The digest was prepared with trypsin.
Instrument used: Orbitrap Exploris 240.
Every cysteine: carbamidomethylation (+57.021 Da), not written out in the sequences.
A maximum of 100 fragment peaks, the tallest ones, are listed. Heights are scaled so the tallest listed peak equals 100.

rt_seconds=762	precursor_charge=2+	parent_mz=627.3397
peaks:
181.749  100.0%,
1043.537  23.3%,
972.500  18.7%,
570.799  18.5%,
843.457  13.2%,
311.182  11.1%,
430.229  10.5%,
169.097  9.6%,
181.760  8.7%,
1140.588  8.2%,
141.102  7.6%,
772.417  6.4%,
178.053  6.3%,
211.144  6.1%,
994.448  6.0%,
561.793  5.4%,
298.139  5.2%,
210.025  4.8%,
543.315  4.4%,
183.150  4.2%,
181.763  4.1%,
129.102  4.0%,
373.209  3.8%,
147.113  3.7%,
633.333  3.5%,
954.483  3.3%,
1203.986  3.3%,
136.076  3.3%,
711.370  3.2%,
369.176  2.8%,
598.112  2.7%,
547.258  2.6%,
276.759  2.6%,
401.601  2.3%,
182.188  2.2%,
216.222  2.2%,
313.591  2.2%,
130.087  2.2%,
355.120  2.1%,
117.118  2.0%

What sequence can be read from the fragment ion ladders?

From precursor m/z 627.3397 and charge 2+, the neutral mass comes to 1252.665 Da.

Beginning at water plus a proton (19.018), read the y ions from the C-terminus:
y1 147.113: +128.095 = K
y3 373.209: +226.096 = possibly E + P (order not shown)
y4 430.229: +57.020 = G
y5 543.315: +113.086 = L/I
y7 772.417: +229.102 = possibly Q + T (order not shown)
y8 843.457: +71.040 = A
y9 972.500: +129.043 = a mass that would fit E
y10 1043.537: +71.037 = A
y11 1140.588: +97.051 = P
Final y -> MH+: 113.08 = L/I

b ladder (N-terminus first), start = proton (1.007):
b2 211.144: +210.137 = possibly L/I + P (order not shown)
b 711.370: +500.226 = an unresolved gap

These steps get as far as LPA{129.043}A{229.102}LG{226.096}K, leaving the gaps open. Each L may be isoleucine.

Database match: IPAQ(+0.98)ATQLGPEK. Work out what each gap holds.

The gap of 129.043 is Q(+0.98), calculated 129.043.
The gap of 229.102 is TQ, calculated 229.106.
The gap of 226.096 is PE, calculated 226.095.
Calculated mass 1252.666 Da; observed 1252.665 Da.

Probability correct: 0.99
Ions assigned:
147.113 → y1+
373.209 → y3+
430.229 → y4+
543.315 → y5+
772.417 → y7+
843.457 → y8+
972.500 → y9+
1043.537 → y10+
1140.588 → y11+
570.799 → y11++
211.144 → b2+
711.370 → b7+
129.102 → y1-H2O+
130.087 → y1-NH3+
954.483 → y9-H2O+
561.793 → y11-H2O++
183.150 → a2+
141.102 → internal PA-CO
169.097 → internal PA
298.139 → internal PAQ(+0.98)
369.176 → internal PAQ(+0.98)A